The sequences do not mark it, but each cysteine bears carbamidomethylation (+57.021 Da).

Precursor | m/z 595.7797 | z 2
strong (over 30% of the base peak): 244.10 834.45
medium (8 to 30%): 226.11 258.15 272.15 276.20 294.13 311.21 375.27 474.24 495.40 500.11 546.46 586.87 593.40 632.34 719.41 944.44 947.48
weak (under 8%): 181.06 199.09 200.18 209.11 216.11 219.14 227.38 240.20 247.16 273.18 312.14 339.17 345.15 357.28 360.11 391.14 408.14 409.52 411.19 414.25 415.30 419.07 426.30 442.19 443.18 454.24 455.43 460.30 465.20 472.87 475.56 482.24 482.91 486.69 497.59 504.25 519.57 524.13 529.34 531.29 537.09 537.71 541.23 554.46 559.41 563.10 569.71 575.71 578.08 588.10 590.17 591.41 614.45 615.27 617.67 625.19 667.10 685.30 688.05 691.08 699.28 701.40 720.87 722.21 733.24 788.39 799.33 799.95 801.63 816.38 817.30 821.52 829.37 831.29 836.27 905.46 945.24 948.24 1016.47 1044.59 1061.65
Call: ENIN[+0.9840]SQEVEK
Estimated probability: 99%
Modifications: deamidation on N4; Elemental formula: C48H79N13O22; Calculated monoisotopic mass: 1189.5463 Da; Matched intensity: 49%; Bond coverage: 7 of 9; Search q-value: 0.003; Protein's organism: Mus musculus
Peak identities: 216.11: a2; 226.11: b2-H2O; 244.10: b2; 258.15: y2-H2O; 276.20: y2; 339.17: b3-H2O; 375.27: y3; 454.24: b4-H2O; 455.43: b4-H2O 13C; 474.24: y8^2; 504.25: y4; 541.23: b5-H2O; 559.41: b5; 586.87: prec-H2O^2; 632.34: y5; 701.40: y6-H2O; 719.41: y6; 788.39: a7; 799.33: b7-NH3; 834.45: y7; 947.48: y8

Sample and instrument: This sample is of Mus musculus origin. Sample details: material: oncogene-expressing (E1A, HRas G12V) mouse embryonic fibroblasts; genotype: control shRNA (Renilla); medium: DMEM with 10% FBS. Digestion was done with trypsin. Setup: Orbitrap Eclipse, HCD. Fragment masses are of low resolution, good to about 0.5 m/z.